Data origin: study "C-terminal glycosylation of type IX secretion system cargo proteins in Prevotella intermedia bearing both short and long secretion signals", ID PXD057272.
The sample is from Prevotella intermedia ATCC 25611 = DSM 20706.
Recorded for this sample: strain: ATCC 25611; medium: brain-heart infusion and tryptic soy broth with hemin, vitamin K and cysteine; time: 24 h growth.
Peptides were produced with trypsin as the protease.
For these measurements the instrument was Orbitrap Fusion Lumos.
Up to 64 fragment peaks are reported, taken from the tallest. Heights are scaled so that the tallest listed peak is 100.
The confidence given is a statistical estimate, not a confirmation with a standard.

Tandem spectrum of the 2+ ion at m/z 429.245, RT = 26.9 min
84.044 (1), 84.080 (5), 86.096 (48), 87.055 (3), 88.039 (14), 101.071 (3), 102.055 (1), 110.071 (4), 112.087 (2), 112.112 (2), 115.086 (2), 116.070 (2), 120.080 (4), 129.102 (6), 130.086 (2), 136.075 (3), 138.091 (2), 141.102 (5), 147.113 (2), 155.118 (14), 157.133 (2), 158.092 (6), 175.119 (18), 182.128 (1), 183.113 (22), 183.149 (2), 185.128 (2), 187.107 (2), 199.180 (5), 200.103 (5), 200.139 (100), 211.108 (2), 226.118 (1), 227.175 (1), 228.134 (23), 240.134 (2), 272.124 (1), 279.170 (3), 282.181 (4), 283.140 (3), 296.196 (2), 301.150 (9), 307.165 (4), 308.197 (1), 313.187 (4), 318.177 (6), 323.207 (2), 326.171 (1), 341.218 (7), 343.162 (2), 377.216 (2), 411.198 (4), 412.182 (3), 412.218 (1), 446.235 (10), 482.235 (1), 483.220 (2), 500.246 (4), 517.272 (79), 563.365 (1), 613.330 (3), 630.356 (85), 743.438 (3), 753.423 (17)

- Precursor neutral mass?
  The value is 856.475 Da, the product of (m/z − 1.00728) and 2.

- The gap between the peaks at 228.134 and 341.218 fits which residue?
  The separation is 113.084, consistent with leucine or isoleucine (L/I) at residue mass 113.084.

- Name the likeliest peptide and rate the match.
  NILDQVR - probable, 95%

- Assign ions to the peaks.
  [(84.04, "Q-NH3 immonium"), (86.10, "L/I immonium"), (87.06, "a1"), (88.04, "D immonium"), (101.07, "Q immonium"), (112.09, "R-NH3 immonium"), (158.09, "y1-NH3"), (175.12, "y1"), (199.18, "int IL-CO"), (200.14, "a2"), (211.11, "b2-NH3"), (227.18, "int IL"), (228.13, "b2"), (307.17, "y5-NH3²⁺"), (323.21, "b3-H2O"), (341.22, "b3"), (343.16, "int DQV"), (500.25, "y4-NH3"), (517.27, "y4"), (613.33, "y5-NH3"), (630.36, "y5"), (743.44, "y6")]

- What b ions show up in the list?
  b2 and b3.

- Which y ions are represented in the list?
  y1, y4, y5 and y6.